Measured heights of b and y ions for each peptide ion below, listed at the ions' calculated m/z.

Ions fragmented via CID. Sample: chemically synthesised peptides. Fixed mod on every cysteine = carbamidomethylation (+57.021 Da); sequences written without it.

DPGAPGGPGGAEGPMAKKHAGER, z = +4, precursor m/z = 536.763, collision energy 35
1) 152.584 <0.01> [y2²⁺]
2) 175.119 <0.60> [y1]
3) 181.095 <0.12> [y3²⁺]
4) 190.431 <0.01> [y5³⁺]
5) 213.087 <4.65> [b2]
6) 216.614 <0.07> [y4²⁺]
7) 233.130 <0.08> [y6³⁺]
8) 270.108 <14.49> [b3]
9) 285.143 <2.62> [y5²⁺]
10) 299.507 <0.13> [y8³⁺]
11) 304.162 <0.18> [y2]
12) 341.146 <36.01> [b4]
13) 343.187 <0.98> [y9³⁺]
14) 349.191 <0.72> [y6²⁺]
15) 361.183 <0.63> [y3]
16) 413.238 <0.47> [y7²⁺]
17) 432.220 <1.53> [y4]
18) 437.559 <1.35> [y12³⁺]
19) 438.198 <2.11> [b5]
20) 448.757 <0.71> [y8²⁺]
21) 461.238 <1.40> [y13³⁺]
22) 480.246 <2.27> [y14³⁺]
23) 499.253 <1.76> [y15³⁺]
24) 525.924 <2.01> [b18³⁺]
25) 531.604 <0.01> [y16³⁺]
26) 552.241 <2.66> [b7]
27) 562.803 <6.27> [y10²⁺]
28) 569.618 <8.88> [y18³⁺]
29) 571.611 <0.75> [b19³⁺]
30) 591.314 <5.32> [y11²⁺]
31) 595.290 <0.64> [b20³⁺]
32) 601.969 <100.00> [y19³⁺]
33) 614.297 <1.10> [b21³⁺]
34) 644.655 <8.15> [y21³⁺]
35) 649.294 <0.35> [b8]
36) 655.835 <6.56> [y12²⁺]
37) 657.311 <2.57> [b22³⁺]
38) 677.006 <1.24> [y22³⁺]
39) 691.354 <2.26> [y13²⁺]
40) 697.374 <1.04> [y6]
41) 706.315 <1.00> [b9]
42) 719.865 <3.47> [y14²⁺]
43) 724.335 <0.38> [b17²⁺]
44) 748.375 <3.81> [y15²⁺]
45) 763.337 <1.70> [b10]
46) 788.383 <1.91> [b18²⁺]
47) 796.902 <2.84> [y16²⁺]
48) 825.412 <1.72> [y17²⁺]
49) 825.469 <1.72> [y7]
50) 834.374 <1.15> [b11]
51) 853.923 <2.15> [y18²⁺]
52) 856.912 <0.09> [b19²⁺]
53) 892.431 <0.04> [b20²⁺]
54) 896.506 <0.13> [y8]
55) 902.450 <0.12> [y19²⁺]
56) 963.417 <0.75> [b12]
57) 966.479 <0.02> [y21²⁺]
58) 985.463 <0.03> [b22²⁺]
59) 1020.438 <0.20> [b13]
60) 1027.547 <0.03> [y9]
61) 1124.599 <0.01> [y10]
62) 1181.621 <0.02> [y11]
63) 1248.531 <0.01> [b15]
64) 1310.663 <0.01> [y12]
65) 1319.568 <0.02> [b16]
66) 1447.663 <0.01> [b17]

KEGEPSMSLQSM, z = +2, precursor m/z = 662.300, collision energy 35
1) 237.090 <25.90> [y2]
2) 258.145 <7.39> [b2]
3) 315.166 <1.57> [b3]
4) 365.149 <12.52> [y3]
5) 380.171 <0.69> [b7²⁺]
6) 423.687 <0.52> [b8²⁺]
7) 444.209 <70.61> [b4]
8) 478.233 <6.46> [y4]
9) 480.229 <4.57> [b9²⁺]
10) 541.262 <3.45> [b5]
11) 544.258 <29.74> [b10²⁺]
12) 565.265 <27.59> [y5]
13) 587.774 <82.62> [b11²⁺]
14) 628.294 <10.16> [b6]
15) 696.305 <5.51> [y6]
16) 759.334 <49.66> [b7]
17) 783.338 <2.87> [y7]
18) 846.366 <20.19> [b8]
19) 880.390 <100.00> [y8]
20) 959.450 <46.34> [b9]
21) 1009.433 <2.09> [y9]
22) 1066.454 <5.77> [y10]
23) 1087.509 <96.68> [b10]
24) 1174.541 <5.68> [b11]
25) 1195.497 <0.56> [y11]

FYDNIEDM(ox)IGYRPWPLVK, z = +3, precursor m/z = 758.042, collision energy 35
1) 246.181 <4.01> [y2]
2) 311.139 <18.95> [b2]
3) 359.265 <8.49> [y3]
4) 370.229 <7.22> [y6²⁺]
5) 426.166 <22.66> [b3]
6) 448.279 <11.98> [y7²⁺]
7) 456.318 <6.06> [y4]
8) 540.209 <21.13> [b4]
9) 558.322 <12.52> [y9²⁺]
10) 614.864 <22.45> [y10²⁺]
11) 642.397 <13.93> [y5]
12) 653.293 <73.05> [b5]
13) 688.381 <19.02> [y11²⁺]
14) 739.450 <31.76> [y6]
15) 745.895 <100.00> [y12²⁺]
16) 767.338 <4.11> [b12²⁺]
17) 782.336 <2.78> [b6]
18) 815.864 <11.66> [b13²⁺]
19) 866.958 <41.58> [y14²⁺]
20) 897.362 <17.61> [b7]
21) 957.430 <22.22> [b15²⁺]
22) 1013.972 <15.86> [b16²⁺]
23) 1044.398 <86.57> [b8]
24) 1058.615 <5.01> [y8]
25) 1063.506 <98.97> [b17²⁺]
26) 1115.636 <10.51> [y9]
27) 1157.482 <8.47> [b9]

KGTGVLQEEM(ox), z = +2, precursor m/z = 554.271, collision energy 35
1) 166.053 <42.36> [y1]
2) 186.124 <8.17> [b2]
3) 222.134 <4.88> [b5²⁺]
4) 287.171 <5.26> [b3]
5) 295.096 <18.05> [y2]
6) 342.706 <6.68> [b7²⁺]
7) 344.193 <10.22> [b4]
8) 407.227 <17.92> [b8²⁺]
9) 424.138 <26.25> [y3]
10) 443.261 <50.68> [b5]
11) 556.345 <3.32> [b6]
12) 665.281 <50.78> [y5]
13) 684.404 <100.00> [b7]
14) 764.349 <22.92> [y6]
15) 813.446 <49.10> [b8]
16) 821.371 <10.03> [y7]
17) 922.419 <6.46> [y8]
18) 942.489 <92.29> [b9]
19) 979.440 <3.11> [y9]